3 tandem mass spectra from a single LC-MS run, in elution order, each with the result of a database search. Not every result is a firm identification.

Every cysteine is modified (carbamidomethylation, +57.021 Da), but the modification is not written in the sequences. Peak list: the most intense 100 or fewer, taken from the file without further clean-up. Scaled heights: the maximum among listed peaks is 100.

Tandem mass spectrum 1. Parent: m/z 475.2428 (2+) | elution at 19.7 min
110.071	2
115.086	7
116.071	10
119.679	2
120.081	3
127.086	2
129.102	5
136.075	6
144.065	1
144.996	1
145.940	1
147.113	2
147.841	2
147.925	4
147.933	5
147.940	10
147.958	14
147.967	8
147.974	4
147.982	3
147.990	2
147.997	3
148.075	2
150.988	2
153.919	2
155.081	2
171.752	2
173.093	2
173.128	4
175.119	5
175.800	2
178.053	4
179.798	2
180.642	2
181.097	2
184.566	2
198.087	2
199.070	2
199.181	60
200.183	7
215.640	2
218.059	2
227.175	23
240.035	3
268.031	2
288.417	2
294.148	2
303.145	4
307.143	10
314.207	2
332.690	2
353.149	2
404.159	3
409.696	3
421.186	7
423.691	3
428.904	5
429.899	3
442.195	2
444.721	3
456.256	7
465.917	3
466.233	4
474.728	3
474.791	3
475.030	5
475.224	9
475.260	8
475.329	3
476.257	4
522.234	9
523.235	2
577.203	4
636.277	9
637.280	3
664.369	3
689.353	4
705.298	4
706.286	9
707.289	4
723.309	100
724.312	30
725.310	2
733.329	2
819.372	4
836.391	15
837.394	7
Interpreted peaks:
147.113 y1
307.143 y2
421.186 y3
522.234 y4
636.277 y5
723.309 y6
836.391 y7
227.175 b2
314.207 b3
129.102 y1-H2O
404.159 y3-NH3
705.298 y6-H2O
706.286 y6-NH3
353.149 y6-H2O²⁺
819.372 y7-NH3
409.696 y7-H2O²⁺
199.181 a2
466.233 parent-H2O²⁺
200.183 a2 isotope
523.235 y4 isotope
637.280 y5 isotope
707.289 y6-NH3 isotope
724.312 y6 isotope
725.310 y6 2nd isotope
837.394 y7 isotope
Leading candidate: LLSNTNCK (0.99)
Calculated mass: 948.4699 Da; Mass error: +1.2 ppm; Protein: Chymotrypsinogen A (P00766); Position in protein: 162-169; Peptide ends: one end was not made by the enzyme

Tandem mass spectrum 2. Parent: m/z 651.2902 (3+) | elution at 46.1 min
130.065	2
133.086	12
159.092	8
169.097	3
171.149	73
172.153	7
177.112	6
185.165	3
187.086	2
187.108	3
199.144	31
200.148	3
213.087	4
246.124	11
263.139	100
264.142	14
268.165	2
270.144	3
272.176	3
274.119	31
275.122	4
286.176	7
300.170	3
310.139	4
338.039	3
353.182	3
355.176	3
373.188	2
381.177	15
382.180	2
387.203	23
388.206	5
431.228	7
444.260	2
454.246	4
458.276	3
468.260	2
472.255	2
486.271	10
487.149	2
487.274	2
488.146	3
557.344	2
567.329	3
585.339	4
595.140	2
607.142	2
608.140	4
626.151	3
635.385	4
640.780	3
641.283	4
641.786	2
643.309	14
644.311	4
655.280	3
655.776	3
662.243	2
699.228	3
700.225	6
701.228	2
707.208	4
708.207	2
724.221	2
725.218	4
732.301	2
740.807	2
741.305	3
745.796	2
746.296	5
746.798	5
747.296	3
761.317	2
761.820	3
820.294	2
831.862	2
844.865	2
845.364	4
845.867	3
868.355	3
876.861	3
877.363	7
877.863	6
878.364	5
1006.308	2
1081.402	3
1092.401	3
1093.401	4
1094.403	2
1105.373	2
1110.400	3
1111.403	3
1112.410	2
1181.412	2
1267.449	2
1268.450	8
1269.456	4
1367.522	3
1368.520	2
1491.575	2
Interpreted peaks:
187.108 y2
1181.412 y10
1268.450 y11
1367.522 y12
199.144 b2
286.176 b3
472.255 b4
585.339 b5
169.097 y2-H2O
270.144 y3-CH4SO
268.165 b3-H2O
454.246 b4-H2O
567.329 b5-H2O
171.149 a2
444.260 a4
557.344 a5
355.176 int VSW-H2O
373.188 int VSW
387.203 int SWL
486.271 int VSWL
159.092 imm(W)
172.153 a2 isotope
200.148 b2 isotope
388.206 int SWL isotope
487.274 int VSWL isotope
1269.456 y11 isotope
1368.520 y12 isotope
Leading candidate: VVSWLVSS(ph)DNPQPEM(ox)AP (0.50); VVSWLVS(ph)SDNPQPEM(ox)AP (0.25)
Localization is not certain.

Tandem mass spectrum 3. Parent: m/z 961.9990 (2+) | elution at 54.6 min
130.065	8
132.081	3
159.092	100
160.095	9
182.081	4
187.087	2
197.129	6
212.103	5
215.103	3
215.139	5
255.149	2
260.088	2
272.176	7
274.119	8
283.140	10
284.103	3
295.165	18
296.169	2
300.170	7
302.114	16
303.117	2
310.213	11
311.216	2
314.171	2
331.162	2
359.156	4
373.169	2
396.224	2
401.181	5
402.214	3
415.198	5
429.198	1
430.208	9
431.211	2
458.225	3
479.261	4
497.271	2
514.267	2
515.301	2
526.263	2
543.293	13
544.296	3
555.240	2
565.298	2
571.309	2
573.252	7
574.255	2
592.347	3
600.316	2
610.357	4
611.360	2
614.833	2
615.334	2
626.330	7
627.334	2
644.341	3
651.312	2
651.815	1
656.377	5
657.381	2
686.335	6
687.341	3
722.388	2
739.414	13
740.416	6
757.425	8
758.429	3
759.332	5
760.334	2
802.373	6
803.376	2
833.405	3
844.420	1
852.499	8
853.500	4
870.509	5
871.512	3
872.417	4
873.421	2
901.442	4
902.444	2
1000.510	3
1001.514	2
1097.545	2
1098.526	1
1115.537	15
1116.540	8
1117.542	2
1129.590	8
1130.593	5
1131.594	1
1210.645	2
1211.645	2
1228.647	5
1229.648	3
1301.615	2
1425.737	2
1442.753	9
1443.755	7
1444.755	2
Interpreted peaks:
182.081 y1
295.165 y2
215.139 b2
610.357 b6
757.425 b7
870.509 b8
1129.590 b11
1228.647 b12
1442.753 b14
197.129 b2-H2O
310.213 b3-H2O
592.347 b6-H2O
739.414 b7-H2O
852.499 b8-H2O
1210.645 b12-H2O
1425.737 b14-NH3
212.103 int PN
215.103 int DV
260.088 int GSD
272.176 int WL-CO
274.119 int DW-CO
283.140 int PNA
300.170 int WL
302.114 int DW
314.171 int DVV
359.156 int GSDV
373.169 int IGSD
396.224 int IPNA
401.181 int VDW
415.198 int DWL
429.198 int DVVD
430.208 int PNAF
514.267 int VDWL
543.293 int PNAFI
600.316 int PNAFIG
159.092 imm(W)
160.095 imm(W) isotope
296.169 y2 isotope
303.117 int DW isotope
311.216 b3-H2O isotope
431.211 int PNAF isotope
544.296 int PNAFI isotope
611.360 b6 isotope
740.416 b7-H2O isotope
758.429 b7 isotope
853.500 b8-H2O isotope
871.512 b8 isotope
1130.593 b11 isotope
1131.594 b11 2nd isotope
1211.645 b12-H2O isotope
1229.648 b12 isotope
1443.755 b14 isotope
1444.755 b14 2nd isotope
Leading candidate: ITIPNAFIGSDVVDWLY (0.50); ITIPNAFLGSDVVDWLY (0.50)
I/L variants: identical fragment masses.

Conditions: Source species: Homo sapiens. Experimental condition: strain: HEK293; material: immunoprecipitated FLAG-DVL3 gel band from cells; genotype: FLAG-DVL3 overexpression; extract: in-gel trypsin/chymotrypsin digest, unenriched; method: nanoLC-MS/MS DDA HCD, 65 min gradient. The enzyme used for digestion was trypsin. Fragmentation was carried out by HCD.